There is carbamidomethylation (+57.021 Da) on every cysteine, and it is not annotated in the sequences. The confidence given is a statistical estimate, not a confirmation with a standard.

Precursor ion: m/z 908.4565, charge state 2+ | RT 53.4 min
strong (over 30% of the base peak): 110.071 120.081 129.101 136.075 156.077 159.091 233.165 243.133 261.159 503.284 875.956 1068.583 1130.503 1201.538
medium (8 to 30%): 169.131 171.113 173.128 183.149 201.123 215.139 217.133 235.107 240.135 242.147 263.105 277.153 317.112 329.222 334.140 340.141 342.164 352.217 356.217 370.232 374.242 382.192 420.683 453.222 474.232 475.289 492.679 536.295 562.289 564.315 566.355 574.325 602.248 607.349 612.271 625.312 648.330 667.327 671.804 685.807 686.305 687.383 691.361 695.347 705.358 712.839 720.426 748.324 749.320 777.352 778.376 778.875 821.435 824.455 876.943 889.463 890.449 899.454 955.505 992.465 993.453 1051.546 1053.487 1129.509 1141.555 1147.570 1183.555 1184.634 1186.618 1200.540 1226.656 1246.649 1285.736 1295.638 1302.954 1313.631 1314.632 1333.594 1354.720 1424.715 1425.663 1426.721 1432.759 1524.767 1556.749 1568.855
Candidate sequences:
1) FIIELAHMIKDNGWE, probability 0.99
Calculated monoisotopic mass: 1814.9025 Da
Backbone bonds with an ion: 9 of 14
Neutral mass: 1814.898 Da
Order taken from the database: F1-I2, K10-G13, W14-E15
Identified fragments: 110.071 is imm. H | 120.081 is imm. F | 159.091 is imm. W | 233.165 is a2 | 261.159 is b2 | 334.140 is y2 | 340.141 is internal AHM | 356.217 is internal IIE | 374.242 is b3 | 382.192 is internal HMI | 475.289 is a4 | 503.284 is b4 | 712.839 is y12-H2O 2+ | 748.324 is y6 | 778.376 is y13 2+ | 824.455 is b7 | 899.454 is p-H2O 2+ | 955.505 is b8 | 992.465 is y8 | 1068.583 is b9 | 1129.509 is y9 | 1200.540 is y10 | 1295.638 is y11-H2O | 1313.631 is y11 | 1425.663 is y12-NH3

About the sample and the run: Conditions of this sample: run type: standard. The experiment used HCD for fragmentation. Material: synthetic peptides.